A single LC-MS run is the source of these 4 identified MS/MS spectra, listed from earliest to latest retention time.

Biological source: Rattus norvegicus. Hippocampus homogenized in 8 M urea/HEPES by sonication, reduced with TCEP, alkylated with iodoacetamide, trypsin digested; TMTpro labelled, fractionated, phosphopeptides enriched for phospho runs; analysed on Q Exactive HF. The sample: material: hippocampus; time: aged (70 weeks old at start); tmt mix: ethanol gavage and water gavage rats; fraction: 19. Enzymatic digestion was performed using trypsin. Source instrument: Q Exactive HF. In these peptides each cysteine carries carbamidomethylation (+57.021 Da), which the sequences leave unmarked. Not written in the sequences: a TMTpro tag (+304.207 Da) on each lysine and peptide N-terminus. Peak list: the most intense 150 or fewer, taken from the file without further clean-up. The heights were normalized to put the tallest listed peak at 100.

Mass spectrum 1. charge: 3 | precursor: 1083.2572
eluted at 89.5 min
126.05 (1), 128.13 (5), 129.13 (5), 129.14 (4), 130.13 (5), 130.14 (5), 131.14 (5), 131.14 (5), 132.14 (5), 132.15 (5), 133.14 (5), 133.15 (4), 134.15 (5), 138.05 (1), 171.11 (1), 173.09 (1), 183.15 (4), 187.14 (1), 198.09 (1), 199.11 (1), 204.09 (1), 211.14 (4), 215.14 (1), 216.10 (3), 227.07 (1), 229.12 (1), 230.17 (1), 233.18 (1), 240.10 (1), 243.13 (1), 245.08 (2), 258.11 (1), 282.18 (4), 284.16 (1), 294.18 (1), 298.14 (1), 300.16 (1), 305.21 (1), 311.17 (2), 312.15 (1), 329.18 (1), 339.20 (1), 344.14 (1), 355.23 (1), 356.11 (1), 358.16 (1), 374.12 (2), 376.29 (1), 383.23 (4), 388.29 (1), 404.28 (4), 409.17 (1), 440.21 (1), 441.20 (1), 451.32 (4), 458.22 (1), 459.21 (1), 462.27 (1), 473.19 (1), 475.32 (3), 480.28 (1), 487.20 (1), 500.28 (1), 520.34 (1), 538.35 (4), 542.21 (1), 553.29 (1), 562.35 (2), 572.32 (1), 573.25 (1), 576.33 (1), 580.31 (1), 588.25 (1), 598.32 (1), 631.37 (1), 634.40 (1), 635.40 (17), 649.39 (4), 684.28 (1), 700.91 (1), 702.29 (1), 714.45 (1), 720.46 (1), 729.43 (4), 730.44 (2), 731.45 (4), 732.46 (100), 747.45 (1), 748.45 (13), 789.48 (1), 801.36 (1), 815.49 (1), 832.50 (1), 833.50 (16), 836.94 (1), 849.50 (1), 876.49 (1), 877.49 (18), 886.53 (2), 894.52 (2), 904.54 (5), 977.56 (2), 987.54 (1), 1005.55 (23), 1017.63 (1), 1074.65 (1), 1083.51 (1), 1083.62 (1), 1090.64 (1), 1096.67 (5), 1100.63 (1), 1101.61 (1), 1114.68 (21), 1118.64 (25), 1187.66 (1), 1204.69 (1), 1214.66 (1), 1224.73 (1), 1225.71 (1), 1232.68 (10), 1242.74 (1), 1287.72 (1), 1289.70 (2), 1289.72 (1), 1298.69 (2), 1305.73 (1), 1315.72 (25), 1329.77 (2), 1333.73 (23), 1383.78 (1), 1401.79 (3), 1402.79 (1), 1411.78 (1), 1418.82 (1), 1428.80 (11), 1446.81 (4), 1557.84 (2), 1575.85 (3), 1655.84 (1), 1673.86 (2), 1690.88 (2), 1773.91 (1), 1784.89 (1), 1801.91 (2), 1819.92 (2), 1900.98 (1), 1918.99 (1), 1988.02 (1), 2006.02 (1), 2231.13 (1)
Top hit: VASSVEQLNTIEDEVSQPLATPPSK, probability 0.99
Taxon: Rattus norvegicus
Precursor neutral mass: 3246.750 Da
Annotated peaks: y4 at 732.46 | b8 at 1118.64 | b10-H2O at 1315.72 | b7 at 1005.55 | b10 at 1333.73 | y8 at 1114.68 | b6 at 877.49 | y3 at 635.40 | y5 at 833.50 | b5 at 748.45 | b11-H2O at 1428.80 | b9 at 1232.68 | tag reporter at 132.14 | tag reporter at 134.15 | tag reporter at 133.14 | tag reporter at 131.14 | tag reporter at 129.13 | tag reporter at 132.15 | y8-H2O at 1096.67 | y6 at 904.54 | tag reporter at 130.14 | tag reporter at 128.13 | tag reporter at 130.13 | tag reporter at 131.14 | b1 at 404.28 | tag reporter at 129.14 | b4 at 649.39 | internal PLAT at 383.23 | internal PLA at 282.18 | tag reporter at 133.15 | y1 at 451.32 | internal PL-CO at 183.15 | b11 at 1446.81 | y2 at 538.35 | internal PL at 211.14 | b2 at 475.32 | b12 at 1575.85 | internal NT at 216.10 | b3 at 562.35 | b14-H2O at 1801.91 | b12-H2O at 1557.84 | b13-NH3 at 1673.86 | internal EDE at 374.12 | internal ED at 245.08 | b14 at 1819.92 | internal LNT-H2O at 311.17 | y6-H2O at 886.53 | a7 at 977.56 | b13 at 1690.88 | y10 at 1329.77 | y7 at 1017.63 | internal EQ at 258.11 | cleaved tag at 305.21 | a8 at 1090.64 | y9-H2O at 1224.73 | y4-H2O at 714.45 | b4-H2O at 631.37 | internal NT-H2O at 198.09 | a5 at 720.46 | internal LNT at 329.18 | b15 at 1918.99 | internal EDE-H2O at 356.11 | b8-NH3 at 1101.61 | y5-H2O at 815.49 | b7-H2O at 987.54 | internal TIED at 459.21 | internal IEDE at 487.20 | internal DEV at 344.14 | a9 at 1204.69 | internal EDEV at 473.19 | internal QPL at 339.20 | internal EQ-H2O at 240.10 | internal IED at 358.16 | b18 at 2231.13 | internal TI at 215.14 | y9-NH3 at 1225.71 | b16-H2O at 1988.02 | internal TI-CO at 187.14 | a6 at 849.50 | a1 at 376.29 | internal AT at 173.09 | internal TP-CO at 171.11 | internal ED-H2O at 227.07 | internal VE at 229.12 | a11 at 1418.82 | y2-H2O at 520.34 | internal PLATP at 480.28 | a10 at 1305.73 | b15-H2O at 1900.98 | internal IE at 243.13 | b8-H2O at 1100.63 | b16 at 2006.02 | internal TP at 199.11 | internal NTIE at 458.22 | y9 at 1242.74

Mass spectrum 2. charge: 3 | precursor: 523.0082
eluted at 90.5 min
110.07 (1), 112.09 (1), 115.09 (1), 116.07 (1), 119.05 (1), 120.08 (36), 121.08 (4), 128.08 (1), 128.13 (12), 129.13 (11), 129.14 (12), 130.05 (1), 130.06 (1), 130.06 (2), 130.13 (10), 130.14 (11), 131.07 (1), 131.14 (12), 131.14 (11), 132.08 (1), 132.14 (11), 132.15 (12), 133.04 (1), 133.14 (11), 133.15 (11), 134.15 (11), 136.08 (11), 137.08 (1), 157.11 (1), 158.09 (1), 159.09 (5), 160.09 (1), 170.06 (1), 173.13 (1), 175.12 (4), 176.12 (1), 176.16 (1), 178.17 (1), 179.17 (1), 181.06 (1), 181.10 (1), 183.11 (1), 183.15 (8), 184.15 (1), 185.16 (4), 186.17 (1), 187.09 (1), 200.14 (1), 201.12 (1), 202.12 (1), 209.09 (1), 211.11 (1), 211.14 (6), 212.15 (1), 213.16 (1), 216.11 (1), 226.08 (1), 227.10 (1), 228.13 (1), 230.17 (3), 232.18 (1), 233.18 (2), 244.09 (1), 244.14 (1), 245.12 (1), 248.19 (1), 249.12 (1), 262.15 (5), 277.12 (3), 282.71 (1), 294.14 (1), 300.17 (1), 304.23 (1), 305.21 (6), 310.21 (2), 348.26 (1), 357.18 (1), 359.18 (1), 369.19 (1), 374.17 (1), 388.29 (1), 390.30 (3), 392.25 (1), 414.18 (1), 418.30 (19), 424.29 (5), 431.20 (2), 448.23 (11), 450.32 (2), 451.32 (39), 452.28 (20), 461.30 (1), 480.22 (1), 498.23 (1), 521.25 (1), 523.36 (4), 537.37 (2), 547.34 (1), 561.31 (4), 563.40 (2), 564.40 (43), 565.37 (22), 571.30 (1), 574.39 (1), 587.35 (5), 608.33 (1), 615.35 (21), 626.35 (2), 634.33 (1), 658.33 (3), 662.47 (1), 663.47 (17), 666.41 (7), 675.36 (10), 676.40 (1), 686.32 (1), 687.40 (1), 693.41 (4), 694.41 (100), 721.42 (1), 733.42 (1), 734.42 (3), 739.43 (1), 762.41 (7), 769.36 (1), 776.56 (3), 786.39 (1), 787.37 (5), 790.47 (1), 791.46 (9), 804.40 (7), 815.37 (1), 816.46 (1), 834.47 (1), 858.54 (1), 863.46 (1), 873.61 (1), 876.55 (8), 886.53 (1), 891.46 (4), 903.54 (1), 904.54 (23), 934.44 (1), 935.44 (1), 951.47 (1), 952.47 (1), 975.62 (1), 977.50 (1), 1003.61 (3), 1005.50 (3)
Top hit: LFEPLVIK, probability 0.99
Taxon: Rattus norvegicus
Precursor neutral mass: 1566.003 Da
Annotated peaks: b3 at 694.41 | y2 at 564.40 | y1 at 451.32 | F immonium at 120.08 | b5 at 904.54 | b2 at 565.37 | b1 at 418.30 | y3 at 663.47 | tag reporter at 128.13 | tag reporter at 132.15 | tag reporter at 129.14 | tag reporter at 131.14 | tag reporter at 129.13 | tag reporter at 134.15 | tag reporter at 130.14 | tag reporter at 132.14 | tag reporter at 133.14 | tag reporter at 133.15 | tag reporter at 131.14 | tag reporter at 130.13 | b4 at 791.46 | a5 at 876.55 | internal PL-CO at 183.15 | a3 at 666.41 | cleaved tag at 305.21 | internal PL at 211.14 | internal LV-CO at 185.16 | F immonium 13C at 121.08 | a1 at 390.30 | b6 at 1003.61 | y4 at 776.56 | internal FE at 277.12 | internal PLV at 310.21 | a2 at 537.37 | y2++ at 282.71 | b5-H2O at 886.53 | internal EP at 227.10 | a6 at 975.62 | internal LV at 213.16 | internal FE-CO at 249.12 | y5 at 873.61 | internal PL 13C at 212.15 | internal PL-CO 13C at 184.15 | b3-H2O at 676.40 | internal FEP at 374.17 | internal EP-H2O at 209.09 | internal LV-CO 13C at 186.17

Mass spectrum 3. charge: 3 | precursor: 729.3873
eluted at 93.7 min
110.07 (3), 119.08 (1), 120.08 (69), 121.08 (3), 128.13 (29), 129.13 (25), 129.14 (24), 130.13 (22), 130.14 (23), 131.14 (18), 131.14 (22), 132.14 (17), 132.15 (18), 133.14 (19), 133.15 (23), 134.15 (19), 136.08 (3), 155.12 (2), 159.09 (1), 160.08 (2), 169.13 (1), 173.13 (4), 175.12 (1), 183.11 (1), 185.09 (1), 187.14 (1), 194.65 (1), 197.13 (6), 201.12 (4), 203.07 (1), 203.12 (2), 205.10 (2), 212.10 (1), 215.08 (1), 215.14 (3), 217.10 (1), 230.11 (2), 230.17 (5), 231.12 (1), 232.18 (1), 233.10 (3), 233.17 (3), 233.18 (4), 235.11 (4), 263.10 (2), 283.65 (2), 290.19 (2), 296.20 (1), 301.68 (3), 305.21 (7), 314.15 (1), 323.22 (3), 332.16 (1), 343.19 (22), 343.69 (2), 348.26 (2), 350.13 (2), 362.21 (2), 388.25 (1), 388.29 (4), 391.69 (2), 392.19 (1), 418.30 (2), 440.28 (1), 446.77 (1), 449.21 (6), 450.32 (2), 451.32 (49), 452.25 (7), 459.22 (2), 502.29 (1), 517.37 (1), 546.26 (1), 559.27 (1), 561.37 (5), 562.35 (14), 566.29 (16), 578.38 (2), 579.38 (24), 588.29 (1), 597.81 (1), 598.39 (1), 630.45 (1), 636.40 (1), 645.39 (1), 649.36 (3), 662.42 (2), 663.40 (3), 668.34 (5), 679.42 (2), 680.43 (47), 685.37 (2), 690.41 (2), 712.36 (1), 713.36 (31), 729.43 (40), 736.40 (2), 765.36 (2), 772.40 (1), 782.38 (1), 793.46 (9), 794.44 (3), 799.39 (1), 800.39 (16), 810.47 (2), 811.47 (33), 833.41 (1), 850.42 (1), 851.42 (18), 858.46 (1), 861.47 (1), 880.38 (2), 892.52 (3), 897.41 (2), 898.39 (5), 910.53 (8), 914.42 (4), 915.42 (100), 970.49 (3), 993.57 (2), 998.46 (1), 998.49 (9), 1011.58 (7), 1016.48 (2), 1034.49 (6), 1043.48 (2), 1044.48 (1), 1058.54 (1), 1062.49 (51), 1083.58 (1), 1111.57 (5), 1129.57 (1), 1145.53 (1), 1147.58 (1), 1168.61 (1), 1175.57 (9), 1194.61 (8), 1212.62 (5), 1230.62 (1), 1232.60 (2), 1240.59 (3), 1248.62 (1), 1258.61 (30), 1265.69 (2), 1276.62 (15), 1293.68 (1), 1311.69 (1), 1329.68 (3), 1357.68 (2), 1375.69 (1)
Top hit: M(ox)NFSDFLTVMTQK, probability 0.99
Precursor neutral mass: 2185.140 Da
Annotated peaks: b5 at 915.42 | F immonium at 120.08 | b6 at 1062.49 | y1 at 451.32 | y3 at 680.43 | y4 at 811.47 | b3 at 713.36 | b8-H2O at 1258.61 | tag reporter at 128.13 | tag reporter at 129.13 | y2 at 579.38 | tag reporter at 129.14 | tag reporter at 130.14 | tag reporter at 133.15 | tag reporter at 131.14 | tag reporter at 130.13 | tag reporter at 134.15 | tag reporter at 133.14 | tag reporter at 132.15 | tag reporter at 131.14 | b5-CH4SO at 851.42 | tag reporter at 132.14 | b2 at 566.29 | b4 at 800.39 | b8 at 1276.62 | y2-NH3 at 562.35 | b7 at 1175.57 | b6-CH4SO at 998.49 | y4-H2O at 793.46 | y5 at 910.53 | y6 at 1011.58 | cleaved tag at 305.21 | b1 at 452.25 | a6 at 1034.49 | internal LT-H2O at 197.13 | b7-CH4SO at 1111.57 | b8-CH4SO at 1212.62 | y2-H2O at 561.37 | b5-NH3 at 898.39 | internal TV-CO at 173.13 | internal FS at 235.11 | internal TV at 201.12 | internal LT at 215.14 | y4-NH3 at 794.44 | F immonium 13C at 121.08 | internal MT at 233.10 | b3-CH4SO at 649.36 | y3-NH3 at 663.40 | y5-H2O at 892.52 | y6-H2O at 993.57 | b4-CH4SO at 736.40 | internal TQ at 230.11 | a3 at 685.37 | internal FSD at 350.13 | internal DF at 263.10 | internal VM-CO at 203.12 | y3-H2O at 662.42 | y2++ at 290.19 | b5-H2O at 897.41 | internal MT-CO at 205.10 | internal FLT at 362.21 | b9-H2O at 1357.68 | b2-CH4SO at 502.29 | internal VM at 231.12 | internal TVM at 332.16 | internal SD at 203.07 | internal MT-H2O at 215.08 | a7 at 1147.58 | internal TVM-H2O at 314.15 | internal TQ-H2O at 212.10 | a8 at 1248.62 | b4-H2O at 782.38 | internal TV-H2O at 183.11 | y5-H2O++ at 446.77 | b9 at 1375.69 | a4 at 772.40 | b9-CH4SO at 1311.69 | internal LT-CO at 187.14 | internal FS-H2O at 217.10

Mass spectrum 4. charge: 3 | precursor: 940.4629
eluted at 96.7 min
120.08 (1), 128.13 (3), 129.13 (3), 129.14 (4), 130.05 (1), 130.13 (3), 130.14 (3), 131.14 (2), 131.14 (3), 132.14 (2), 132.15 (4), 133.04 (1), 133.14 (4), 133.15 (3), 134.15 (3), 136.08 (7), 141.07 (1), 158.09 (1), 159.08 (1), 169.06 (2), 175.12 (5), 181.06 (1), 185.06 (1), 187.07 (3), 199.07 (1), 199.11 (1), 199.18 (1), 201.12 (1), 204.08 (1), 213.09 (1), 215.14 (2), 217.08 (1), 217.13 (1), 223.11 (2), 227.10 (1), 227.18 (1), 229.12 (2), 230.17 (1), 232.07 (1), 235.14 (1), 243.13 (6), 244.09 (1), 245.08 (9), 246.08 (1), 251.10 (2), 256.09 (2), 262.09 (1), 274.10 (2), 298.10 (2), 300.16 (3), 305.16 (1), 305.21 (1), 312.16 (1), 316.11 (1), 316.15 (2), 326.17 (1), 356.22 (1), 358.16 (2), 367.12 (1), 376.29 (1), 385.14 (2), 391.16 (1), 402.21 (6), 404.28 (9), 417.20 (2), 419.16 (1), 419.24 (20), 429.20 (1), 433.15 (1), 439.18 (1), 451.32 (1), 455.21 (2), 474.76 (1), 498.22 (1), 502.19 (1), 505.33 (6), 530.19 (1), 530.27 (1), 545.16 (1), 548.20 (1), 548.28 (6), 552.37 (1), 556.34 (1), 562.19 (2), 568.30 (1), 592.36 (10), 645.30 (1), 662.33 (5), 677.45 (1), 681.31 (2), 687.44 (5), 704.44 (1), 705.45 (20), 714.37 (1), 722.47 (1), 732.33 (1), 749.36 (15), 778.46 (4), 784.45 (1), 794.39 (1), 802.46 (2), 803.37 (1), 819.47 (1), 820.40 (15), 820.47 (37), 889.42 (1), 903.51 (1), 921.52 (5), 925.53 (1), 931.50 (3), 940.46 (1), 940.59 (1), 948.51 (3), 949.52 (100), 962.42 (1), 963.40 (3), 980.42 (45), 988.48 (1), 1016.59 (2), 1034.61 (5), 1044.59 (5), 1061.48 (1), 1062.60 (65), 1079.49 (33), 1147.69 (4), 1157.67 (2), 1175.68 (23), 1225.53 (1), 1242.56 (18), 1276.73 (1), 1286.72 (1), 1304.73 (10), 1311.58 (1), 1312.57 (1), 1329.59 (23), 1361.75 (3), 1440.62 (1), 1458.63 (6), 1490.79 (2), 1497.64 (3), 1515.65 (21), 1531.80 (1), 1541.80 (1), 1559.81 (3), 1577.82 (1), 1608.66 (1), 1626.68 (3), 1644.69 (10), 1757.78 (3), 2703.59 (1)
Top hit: VTSLDELLEGESYVCASNEPFR, probability 0.99
Taxon: Rattus norvegicus
Precursor neutral mass: 2818.367 Da
Annotated peaks: b6 at 949.52 | b7 at 1062.60 | y8 at 980.42 | b5 at 820.47 | y9 at 1079.49 | y11 at 1329.59 | b8 at 1175.68 | y13 at 1515.65 | y3 at 419.24 | b4 at 705.45 | y10 at 1242.56 | y7 at 820.40 | y6 at 749.36 | b9 at 1304.73 | b3 at 592.36 | y14 at 1644.69 | b1 at 404.28 | internal DE at 245.08 | Y immonium at 136.08 | internal EL at 243.13 | b2 at 505.33 | y12 at 1458.63 | y4 at 548.28 | y3-NH3 at 402.21 | y5 at 662.33 | b4-H2O at 687.44 | y1 at 175.12 | a7 at 1034.61 | a6 at 921.52 | b7-H2O at 1044.59 | a8 at 1147.69 | tag reporter at 132.15 | tag reporter at 133.14 | tag reporter at 129.14 | tag reporter at 129.13 | tag reporter at 128.13 | y14-H2O at 1626.68 | y13-H2O at 1497.64 | tag reporter at 130.14 | y8-NH3 at 963.40 | tag reporter at 133.15 | tag reporter at 130.13 | tag reporter at 131.14 | b10 at 1361.75 | b6-H2O at 931.50 | tag reporter at 134.15 | b12-H2O at 1559.81 | internal EG at 187.07 | y15 at 1757.78 | internal LEG at 300.16 | b11 at 1490.79 | tag reporter at 131.14 | tag reporter at 132.14 | internal LDE at 358.16 | internal SY at 251.10 | internal EL-CO at 215.14 | internal SY-CO at 223.11 | internal LD at 229.12 | internal SLD at 316.15 | internal EGE-H2O at 298.10 | internal GES at 274.10 | internal EG-H2O at 169.06 | internal GES-H2O at 256.09 | b8-H2O at 1157.67 | internal TSLD at 417.20 | b5-H2O at 802.46 | y12-H2O at 1440.62 | a4 at 677.45 | internal ES-H2O at 199.07 | internal LL at 227.18 | y11-NH3 at 1312.57 | internal LL-CO at 199.18 | F immonium at 120.08 | y4-H2O at 530.27 | internal CA at 232.07 | internal EGE at 316.11 | internal ES at 217.08 | internal ELL at 356.22 | prec+++ at 940.46 | y5-NH3 at 645.30 | y2-NH3 at 305.16 | a1 at 376.29 | C(cam) immonium at 133.04 | y8-H2O at 962.42 | b12 at 1577.82 | internal EP at 227.10 | y7-NH3 at 803.37 | cleaved tag at 305.21 | y11-H2O at 1311.58 | internal AS-H2O at 141.07 | internal CA-CO at 204.08 | y6-NH3 at 732.33 | internal AS at 159.08 | b9-H2O at 1286.72 | internal LEGE at 429.20 | y10-NH3 at 1225.53 | y1-NH3 at 158.09 | internal CASN at 433.15 | internal NE at 244.09 | y9-H2O at 1061.48 | internal DE 13C at 246.08 | a9 at 1276.73 | internal SL at 201.12 | internal EP-CO at 199.11